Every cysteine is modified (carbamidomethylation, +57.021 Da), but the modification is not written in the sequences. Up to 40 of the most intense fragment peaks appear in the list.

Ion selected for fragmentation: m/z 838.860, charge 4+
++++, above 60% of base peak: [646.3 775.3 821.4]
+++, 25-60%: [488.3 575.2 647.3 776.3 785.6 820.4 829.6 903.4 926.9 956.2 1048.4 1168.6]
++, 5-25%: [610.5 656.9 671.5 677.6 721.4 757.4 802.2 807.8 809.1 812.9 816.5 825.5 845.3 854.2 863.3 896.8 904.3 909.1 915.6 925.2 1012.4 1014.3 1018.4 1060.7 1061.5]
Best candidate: TAM(+15.99)STPHVAEPAENEHDEQDEN(+0.98)GAEASAELR 45%; or TAM(+15.99)STPHVAEPAEN(+0.98)EHDEQDENGAEASAELR 5%
Neutral mass: 3351.411 Da
Ions assigned (best match):
646.3,y6
775.3,y7
575.2,y5
903.4,y9
488.3,y4
647.3,y6 M+1
776.3,y7 M+1
926.9,b26^3+
904.3,y9 M+1
1018.4,y10

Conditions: This sample is of Mus musculus origin. The sample: material: aortic arch; genotype: Ldlr knockout; medium: high-fat diet; time: 15 weeks of treatment; treatment: control antisense oligonucleotide (ASO-CT). Proteins were proteolysed with trypsin. The spectra come from Orbitrap Fusion Lumos, and fragmentation was by CID. Fragment tolerance: 0.5 m/z.